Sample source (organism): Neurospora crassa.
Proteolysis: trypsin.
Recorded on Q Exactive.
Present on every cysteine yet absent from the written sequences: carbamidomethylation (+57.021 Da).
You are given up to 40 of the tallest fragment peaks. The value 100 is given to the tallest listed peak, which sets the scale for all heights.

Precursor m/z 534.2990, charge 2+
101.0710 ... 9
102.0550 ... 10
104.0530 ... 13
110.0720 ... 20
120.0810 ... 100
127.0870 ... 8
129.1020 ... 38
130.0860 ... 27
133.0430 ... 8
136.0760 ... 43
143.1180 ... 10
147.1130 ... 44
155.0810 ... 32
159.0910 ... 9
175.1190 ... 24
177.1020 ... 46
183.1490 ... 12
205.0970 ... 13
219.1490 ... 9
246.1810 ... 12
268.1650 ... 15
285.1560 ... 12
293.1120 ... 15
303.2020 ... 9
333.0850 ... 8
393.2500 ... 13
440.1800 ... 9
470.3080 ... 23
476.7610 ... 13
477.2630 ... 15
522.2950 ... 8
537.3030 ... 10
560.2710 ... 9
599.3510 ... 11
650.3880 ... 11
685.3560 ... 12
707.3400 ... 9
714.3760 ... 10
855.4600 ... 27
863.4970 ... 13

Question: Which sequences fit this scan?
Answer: GFGGVLSFGVK, probability 99%

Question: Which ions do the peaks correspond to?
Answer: 120.08 -> imm. F | 129.10 -> y1-H2O | 130.09 -> y1-NH3 | 147.11 -> y1 | 177.10 -> a2 | 205.10 -> b2 | 246.18 -> y2 | 303.20 -> y3 | 537.30 -> y5 | 650.39 -> y6 | 863.50 -> y9